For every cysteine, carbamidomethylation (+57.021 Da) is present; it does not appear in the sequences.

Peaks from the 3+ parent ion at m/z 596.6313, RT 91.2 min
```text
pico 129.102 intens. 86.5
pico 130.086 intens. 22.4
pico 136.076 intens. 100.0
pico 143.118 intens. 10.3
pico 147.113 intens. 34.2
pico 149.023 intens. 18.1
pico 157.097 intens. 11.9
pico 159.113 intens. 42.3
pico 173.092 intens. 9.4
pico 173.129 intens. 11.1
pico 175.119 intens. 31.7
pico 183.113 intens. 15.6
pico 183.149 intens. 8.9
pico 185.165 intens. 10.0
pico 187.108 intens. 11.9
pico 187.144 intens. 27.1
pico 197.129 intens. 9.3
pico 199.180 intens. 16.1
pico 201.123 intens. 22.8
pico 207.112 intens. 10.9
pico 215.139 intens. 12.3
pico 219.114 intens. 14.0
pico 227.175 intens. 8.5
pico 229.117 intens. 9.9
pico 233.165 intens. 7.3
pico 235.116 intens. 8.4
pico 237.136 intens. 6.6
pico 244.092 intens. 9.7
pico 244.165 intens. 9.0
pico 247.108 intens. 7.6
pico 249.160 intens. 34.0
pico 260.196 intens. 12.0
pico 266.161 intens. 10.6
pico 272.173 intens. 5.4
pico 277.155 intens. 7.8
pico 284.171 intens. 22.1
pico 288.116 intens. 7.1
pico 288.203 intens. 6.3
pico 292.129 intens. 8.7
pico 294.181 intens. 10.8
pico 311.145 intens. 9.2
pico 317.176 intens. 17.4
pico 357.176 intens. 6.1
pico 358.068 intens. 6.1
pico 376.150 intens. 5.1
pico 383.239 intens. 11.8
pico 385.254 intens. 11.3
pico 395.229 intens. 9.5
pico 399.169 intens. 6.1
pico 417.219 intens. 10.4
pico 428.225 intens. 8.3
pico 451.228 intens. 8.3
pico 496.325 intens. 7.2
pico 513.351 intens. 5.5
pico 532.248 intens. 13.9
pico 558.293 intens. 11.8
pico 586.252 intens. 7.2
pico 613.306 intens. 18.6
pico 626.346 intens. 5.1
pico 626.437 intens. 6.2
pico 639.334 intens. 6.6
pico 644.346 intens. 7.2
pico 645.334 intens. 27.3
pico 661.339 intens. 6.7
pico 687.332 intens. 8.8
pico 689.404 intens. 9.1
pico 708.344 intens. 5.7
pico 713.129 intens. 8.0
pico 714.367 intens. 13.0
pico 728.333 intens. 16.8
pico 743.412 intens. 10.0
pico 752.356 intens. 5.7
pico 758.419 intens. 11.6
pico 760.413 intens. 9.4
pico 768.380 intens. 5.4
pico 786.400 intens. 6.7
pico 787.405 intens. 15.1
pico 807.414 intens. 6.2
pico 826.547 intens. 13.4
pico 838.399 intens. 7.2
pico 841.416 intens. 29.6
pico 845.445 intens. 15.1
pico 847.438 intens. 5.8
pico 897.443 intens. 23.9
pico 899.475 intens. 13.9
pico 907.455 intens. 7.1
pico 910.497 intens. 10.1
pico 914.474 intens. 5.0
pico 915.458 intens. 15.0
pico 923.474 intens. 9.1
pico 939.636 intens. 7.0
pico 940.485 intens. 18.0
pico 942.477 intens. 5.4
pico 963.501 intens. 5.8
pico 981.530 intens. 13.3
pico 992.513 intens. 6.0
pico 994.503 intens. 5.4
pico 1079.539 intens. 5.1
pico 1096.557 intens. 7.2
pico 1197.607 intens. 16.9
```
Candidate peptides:
1. GVSTM[+15.9949]VTDAGEDLIVHK	99%
Modifications: oxidation on M5; Molecular formula: C75H126N20O28S; Precursor mass error: -2.8 ppm; Explained intensity: 19%; Cleavages seen: 9 of 16; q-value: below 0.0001; Protein match: Caspase-3 (C4Q500); Location: 183-199; Neutral mass: 1786.872 Da
Fragment ions:
147.113: y1 +K
284.171: y2 +H
383.239: y3 +V
496.325: y4 +I
910.497: y8
981.530: y9 +A
1096.557: y10 +D
1197.607: y11 +T
157.097: b2 +GV
130.086: y1-NH3
266.161: y2-H2O
1079.539: y10-NH3
129.102: a2
Apparently also in the isolation window: LYQVEYTFK [z=2] - b2 277.155, y2 294.181, y3 395.229, y4 558.293, y5 687.332, y6 786.400

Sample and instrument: Species sampled: Schistosoma mansoni. Sample conditions: material: male posterior third (back end); time: adult, 45 days after mouse infection; sex: male. Digestion was done with trypsin.